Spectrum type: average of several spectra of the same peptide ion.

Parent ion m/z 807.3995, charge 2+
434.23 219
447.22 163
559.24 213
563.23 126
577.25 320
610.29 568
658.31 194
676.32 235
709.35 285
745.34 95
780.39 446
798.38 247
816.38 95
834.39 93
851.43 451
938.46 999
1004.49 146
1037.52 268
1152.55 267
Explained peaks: 447.22 y(4), 610.29 y(5), 709.35 y(6), 780.39 y(7), 851.43 y(8), 938.46 y(9), 1037.52 y(10), 1152.55 y(11), 577.25 b(6), 676.32 b(7), 834.39 b(9), 1004.49 b(11), 559.24 b(6)-H2O, 658.31 b(7)-H2O, 745.34 b(8)-H2O, 816.38 b(9)-H2O, 798.38 precursor-H2O++
Top candidate: IGSGFDVSAAVYGSQR 0.99
Molecular formula: C70H108N20O24 | Calculated mass: 1612.7845 Da | Intensity explained: 94% | Bond coverage: 8 of 15 | Order not shown by the fragments: I1-F5, G13-R16

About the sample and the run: Species: Zea mays. Peptide fragmentation: CID.